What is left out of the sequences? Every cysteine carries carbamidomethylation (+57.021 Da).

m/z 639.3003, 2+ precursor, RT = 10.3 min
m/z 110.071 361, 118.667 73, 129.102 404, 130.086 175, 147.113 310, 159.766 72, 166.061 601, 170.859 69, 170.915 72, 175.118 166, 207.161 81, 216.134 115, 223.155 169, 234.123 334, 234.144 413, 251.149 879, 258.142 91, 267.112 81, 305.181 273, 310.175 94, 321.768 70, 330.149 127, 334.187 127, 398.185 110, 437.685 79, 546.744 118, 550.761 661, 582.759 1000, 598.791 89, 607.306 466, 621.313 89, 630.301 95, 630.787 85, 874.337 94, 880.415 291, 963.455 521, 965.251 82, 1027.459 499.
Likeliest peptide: IHM[Oxidation]CQTSVASK
Assignment confidence: very strong
Modified residues: oxidation on M3 | Formula: C51H88N16O18S2 | Calculated mass: 1276.5904 Da | Precursor error: -3.4 ppm | Bonds covered: 7 of 10 | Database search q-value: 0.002 | Taxon: Marchantia polymorpha | Observed mass: 1276.586 Da
Assignments:
147.113 y1
234.144 y2
305.181 y3
880.415 y8
1027.459 y9
582.759 y10++
251.149 b2
398.185 b3
437.685 b7++
129.102 y1-H2O
130.086 y1-NH3
216.134 y2-H2O
963.455 y9-CH4SO
550.761 y10-CH4SO++
334.187 b3-CH4SO
223.155 a2
607.306 parent-CH4SO++
630.301 parent-H2O++
630.787 parent-NH3++
258.142 internal SVA
110.071 imm H

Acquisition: Origin (species): Marchantia polymorpha. Sample conditions: run type: fraction series; material: thallus with rhizoids; pooled conditions: Tak-1, Tak-2, Mpfer-1, Mpmri-1; extract: strong cation exchange fractionation; fraction: SCX fraction 8. Proteins were proteolysed with trypsin. Fragment spectra were generated by HCD and measured on Q Exactive Plus.